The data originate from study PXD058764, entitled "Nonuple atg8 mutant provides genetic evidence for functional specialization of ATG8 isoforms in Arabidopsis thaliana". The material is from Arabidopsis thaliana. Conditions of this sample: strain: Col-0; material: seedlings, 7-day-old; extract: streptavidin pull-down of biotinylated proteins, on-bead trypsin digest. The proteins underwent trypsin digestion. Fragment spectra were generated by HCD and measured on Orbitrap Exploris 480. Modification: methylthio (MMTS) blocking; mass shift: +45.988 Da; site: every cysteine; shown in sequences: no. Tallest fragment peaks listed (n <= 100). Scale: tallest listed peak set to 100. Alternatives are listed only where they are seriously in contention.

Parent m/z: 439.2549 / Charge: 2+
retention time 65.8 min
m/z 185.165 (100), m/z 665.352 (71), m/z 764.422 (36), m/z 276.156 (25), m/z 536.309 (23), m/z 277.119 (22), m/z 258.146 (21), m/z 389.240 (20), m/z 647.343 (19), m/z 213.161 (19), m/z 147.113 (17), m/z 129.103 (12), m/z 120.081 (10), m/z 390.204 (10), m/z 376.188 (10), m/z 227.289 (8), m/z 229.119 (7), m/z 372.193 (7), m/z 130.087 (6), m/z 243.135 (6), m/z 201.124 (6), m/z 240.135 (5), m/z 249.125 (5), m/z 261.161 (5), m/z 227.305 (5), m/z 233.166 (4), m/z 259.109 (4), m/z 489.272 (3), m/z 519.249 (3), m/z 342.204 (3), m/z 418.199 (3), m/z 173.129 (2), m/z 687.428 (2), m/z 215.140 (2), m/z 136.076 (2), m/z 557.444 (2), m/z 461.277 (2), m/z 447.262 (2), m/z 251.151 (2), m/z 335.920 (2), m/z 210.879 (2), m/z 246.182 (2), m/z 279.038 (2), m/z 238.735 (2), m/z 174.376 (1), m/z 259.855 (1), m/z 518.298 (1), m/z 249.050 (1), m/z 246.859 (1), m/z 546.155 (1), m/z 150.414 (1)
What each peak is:
mz,ion
147.113,y1 +K
276.156,y2 +E
389.240,y3 +L
536.309,y4 +F
665.352,y5 +E
764.422,y6 +V
213.161,b2 +LV
342.204,b3 +E
489.272,b4 +F
129.103,y1-H2O
130.087,y1-NH3
258.146,y2-H2O
518.298,y4-H2O
647.343,y5-H2O
185.165,a2
461.277,a4
201.124,internal VE-CO
215.140,internal LE-CO
229.119,internal VE
233.166,internal FL-CO
243.135,internal LE
249.125,internal EF-CO
259.109,internal EF-H2O
261.161,internal FL
277.119,internal EF
372.193,internal EFL-H2O
376.188,internal VEF
390.204,internal EFL
519.249,internal EFLE
120.081,immonium F
Proposed peptide: LVEFLEK (good, 95%)
PTMs: none | Monoisotopic mass: 876.4957 Da | Explained intensity: 91% | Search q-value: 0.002 | Neutral mass: 876.495 Da | Stretches of unproven order: none